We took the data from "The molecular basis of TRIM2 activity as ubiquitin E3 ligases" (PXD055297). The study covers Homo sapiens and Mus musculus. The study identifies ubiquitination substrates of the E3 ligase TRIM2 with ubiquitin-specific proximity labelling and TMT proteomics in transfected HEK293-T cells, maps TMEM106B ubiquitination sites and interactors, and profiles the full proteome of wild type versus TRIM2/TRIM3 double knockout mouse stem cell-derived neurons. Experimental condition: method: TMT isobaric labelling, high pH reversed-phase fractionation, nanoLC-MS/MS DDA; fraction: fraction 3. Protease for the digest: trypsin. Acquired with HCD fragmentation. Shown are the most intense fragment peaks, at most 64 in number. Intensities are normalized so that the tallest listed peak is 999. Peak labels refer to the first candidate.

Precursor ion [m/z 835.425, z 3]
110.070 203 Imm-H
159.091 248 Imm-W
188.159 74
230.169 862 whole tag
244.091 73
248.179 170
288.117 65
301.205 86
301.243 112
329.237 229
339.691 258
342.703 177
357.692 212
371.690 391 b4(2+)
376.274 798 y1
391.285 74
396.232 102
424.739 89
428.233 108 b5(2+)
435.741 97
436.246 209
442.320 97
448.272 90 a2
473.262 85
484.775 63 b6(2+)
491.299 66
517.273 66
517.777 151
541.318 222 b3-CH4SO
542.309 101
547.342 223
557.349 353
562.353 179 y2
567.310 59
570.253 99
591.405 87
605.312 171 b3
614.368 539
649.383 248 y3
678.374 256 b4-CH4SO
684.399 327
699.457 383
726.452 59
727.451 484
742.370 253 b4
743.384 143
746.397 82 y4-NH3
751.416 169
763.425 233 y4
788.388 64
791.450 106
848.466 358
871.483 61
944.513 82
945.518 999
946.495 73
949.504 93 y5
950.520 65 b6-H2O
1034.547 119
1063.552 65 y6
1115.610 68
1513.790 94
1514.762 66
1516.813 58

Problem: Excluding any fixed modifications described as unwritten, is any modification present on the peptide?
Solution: Affirmative: a TMT 6/10/11-plex tag on the N-terminus, oxidation on M1 and a TMT 6/10/11-plex tag on K16.

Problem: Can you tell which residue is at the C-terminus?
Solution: That is lysine (K).

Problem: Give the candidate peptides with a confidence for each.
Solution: (tmt)-M(ox)VEHILNTEENWNSWK(tmt) (0.99)

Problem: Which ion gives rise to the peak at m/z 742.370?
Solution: The identity of the m/z 742.370 peak is b4: the first 4 residues (MVEH), charge 1+.

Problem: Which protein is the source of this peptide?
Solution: THO complex subunit 1 (THOC1, Q96FV9, Homo sapiens), residues 377 to 392 (shared; other genes: 1).